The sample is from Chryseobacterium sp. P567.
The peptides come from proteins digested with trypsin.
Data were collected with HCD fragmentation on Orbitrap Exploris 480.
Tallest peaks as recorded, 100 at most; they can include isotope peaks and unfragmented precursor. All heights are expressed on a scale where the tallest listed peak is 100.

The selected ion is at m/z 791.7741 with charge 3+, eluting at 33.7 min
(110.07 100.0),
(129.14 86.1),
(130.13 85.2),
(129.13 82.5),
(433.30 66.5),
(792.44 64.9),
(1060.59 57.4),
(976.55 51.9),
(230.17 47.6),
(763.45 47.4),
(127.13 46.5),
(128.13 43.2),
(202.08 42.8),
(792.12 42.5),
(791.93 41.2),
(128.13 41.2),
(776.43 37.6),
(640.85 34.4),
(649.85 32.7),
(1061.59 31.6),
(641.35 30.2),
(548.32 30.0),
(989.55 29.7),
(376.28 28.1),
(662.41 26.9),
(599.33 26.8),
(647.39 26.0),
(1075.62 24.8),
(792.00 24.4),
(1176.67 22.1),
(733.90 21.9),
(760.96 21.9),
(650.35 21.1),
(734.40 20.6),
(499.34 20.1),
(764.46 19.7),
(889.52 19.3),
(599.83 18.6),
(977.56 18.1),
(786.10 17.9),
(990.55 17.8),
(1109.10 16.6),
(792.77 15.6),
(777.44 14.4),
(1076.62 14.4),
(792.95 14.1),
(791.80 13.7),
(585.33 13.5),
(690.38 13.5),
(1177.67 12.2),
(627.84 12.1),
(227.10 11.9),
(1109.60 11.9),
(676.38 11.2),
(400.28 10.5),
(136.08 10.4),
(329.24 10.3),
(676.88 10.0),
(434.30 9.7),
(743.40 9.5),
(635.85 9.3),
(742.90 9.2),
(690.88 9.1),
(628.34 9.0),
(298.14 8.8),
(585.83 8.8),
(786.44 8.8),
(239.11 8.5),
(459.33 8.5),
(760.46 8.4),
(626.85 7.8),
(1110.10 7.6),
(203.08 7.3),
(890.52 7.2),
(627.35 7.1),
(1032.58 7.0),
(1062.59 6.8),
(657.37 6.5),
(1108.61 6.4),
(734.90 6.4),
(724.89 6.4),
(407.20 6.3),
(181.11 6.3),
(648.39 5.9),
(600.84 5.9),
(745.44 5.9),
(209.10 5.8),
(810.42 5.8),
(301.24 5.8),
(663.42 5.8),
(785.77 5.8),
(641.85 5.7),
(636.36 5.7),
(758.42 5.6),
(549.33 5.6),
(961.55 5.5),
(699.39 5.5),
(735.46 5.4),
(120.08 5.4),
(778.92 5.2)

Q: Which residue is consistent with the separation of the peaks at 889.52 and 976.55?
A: Subtraction gives 87.03, which matches the residue mass of serine (S) (87.03).

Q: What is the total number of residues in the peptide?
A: Length: 18 residues.

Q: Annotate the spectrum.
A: 110.07 is Imm-H | 129.14 is reporter ion | 130.13 is reporter ion | 129.13 is reporter ion | 433.30 is y2 | 1060.59 is b8 | 976.55 is y7 | 230.17 is intact tag | 763.45 is b5 | 127.13 is reporter ion | 128.13 is reporter ion | 128.13 is reporter ion | 776.43 is y5 | 640.85 is b10-H2O++ | 649.85 is b10++ | 1061.59 is b8 iso1 | 641.35 is b10-H2O++ iso1 | 548.32 is y3 | 989.55 is b7 | 376.28 is y1 | 662.41 is b4 | 599.33 is b9++ | 647.39 is y4 | 1075.62 is y8 | 1176.67 is y9 | 733.90 is b12-H2O++ | 650.35 is b10++ iso1 | 734.40 is b12-H2O++ iso1 | 499.34 is b3 | 764.46 is b5 iso1 | 889.52 is y6 | 599.83 is b9++ iso1 | 977.56 is y7 iso1 | 786.10 is precursor-NH3+++ | 990.55 is b7 iso1 | 777.44 is y5 iso1 | 1076.62 is y8 iso1 | 690.38 is b11-H2O++ | 1177.67 is y9 iso1 | 227.10 is internal-PE | 400.28 is b2 | 136.08 is Imm-Y | 434.30 is y2 iso1 | 743.40 is b12++ iso1 | 742.90 is b12++ | 690.88 is b11-H2O++ iso1 | 298.14 is internal-PEA | 786.44 is precursor-NH3+++ iso1 | 239.11 is internal-HT | 890.52 is y6 iso1 | 1062.59 is b8 iso2 | 657.37 is y10++ | 734.90 is b12-H2O++ iso2 | 181.11 is internal-AH-CO | 648.39 is y4 iso1 | 745.44 is b5-H2O | 209.10 is internal-AH | 663.42 is b4 iso1 | 785.77 is precursor-H2O+++ | 641.85 is b10-H2O++ iso2 | 758.42 is y5-H2O | 549.33 is y3 iso1 | 961.55 is a7 | 699.39 is b11++ | 735.46 is a5

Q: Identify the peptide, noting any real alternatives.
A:
1) [+229.1629]-GLVYTPEAHTVSIEVDGK[+229.1629] 99%

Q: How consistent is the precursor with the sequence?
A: Error in ppm: +0.5 (calculated m/z 791.7737).